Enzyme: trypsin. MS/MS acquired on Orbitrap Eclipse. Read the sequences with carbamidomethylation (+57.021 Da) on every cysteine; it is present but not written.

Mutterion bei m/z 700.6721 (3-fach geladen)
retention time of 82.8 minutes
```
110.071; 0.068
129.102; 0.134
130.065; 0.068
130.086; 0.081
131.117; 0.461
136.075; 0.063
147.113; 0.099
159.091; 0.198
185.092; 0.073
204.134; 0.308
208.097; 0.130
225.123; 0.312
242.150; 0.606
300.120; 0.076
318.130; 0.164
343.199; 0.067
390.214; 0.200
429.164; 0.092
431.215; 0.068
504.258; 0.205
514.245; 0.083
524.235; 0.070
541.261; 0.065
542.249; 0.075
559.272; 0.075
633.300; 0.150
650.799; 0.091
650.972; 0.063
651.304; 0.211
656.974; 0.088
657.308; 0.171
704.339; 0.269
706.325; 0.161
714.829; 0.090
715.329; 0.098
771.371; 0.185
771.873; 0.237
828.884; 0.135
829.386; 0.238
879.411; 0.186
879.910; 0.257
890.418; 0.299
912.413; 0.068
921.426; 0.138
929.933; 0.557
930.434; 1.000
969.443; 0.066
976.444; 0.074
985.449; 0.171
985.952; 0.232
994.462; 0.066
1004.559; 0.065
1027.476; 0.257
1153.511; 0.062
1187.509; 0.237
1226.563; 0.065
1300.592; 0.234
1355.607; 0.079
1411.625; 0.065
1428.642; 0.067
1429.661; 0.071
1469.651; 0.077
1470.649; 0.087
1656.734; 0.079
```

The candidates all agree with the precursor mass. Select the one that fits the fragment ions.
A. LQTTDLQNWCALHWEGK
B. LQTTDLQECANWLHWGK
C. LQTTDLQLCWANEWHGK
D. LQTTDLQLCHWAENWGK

LQTTDLQLCHWAENWGK (D). Tally of matched b and y ions: 14 for A, 15 for B, 17 for C and 21 for D.

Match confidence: 0.99
Ions assigned: 110.071 H immonium, 129.102 y1-18, 130.086 y1-17, 147.113 y1, 159.091 W immonium, 204.134 y2, 225.123 b2-17, 242.150 b2, 300.120 internal-TTD-18, 318.130 internal-TTD, 343.199 b3, 390.214 y3, 431.215 internal-TTDL, 504.258 y4, 514.245 y8^2, 541.261 b5-18, 542.249 b5-17, 559.272 b5, 633.300 y5, 650.799 y10^2, 704.339 y6, 714.829 y11^2, 715.329 y11^2 isotope, 771.371 y12^2, 771.873 y12^2 isotope, 828.884 y13^2, 829.386 y13^2 isotope, 879.411 y14^2, 879.910 y14^2 isotope, 890.418 y7, 921.426 y15-17^2, 929.933 y15^2, 930.434 y15^2 isotope, 985.449 y16-17^2, 985.952 y16-17^2 isotope, 1027.476 y8, 1187.509 y9, 1300.592 y10, 1411.625 y11-17, 1428.642 y11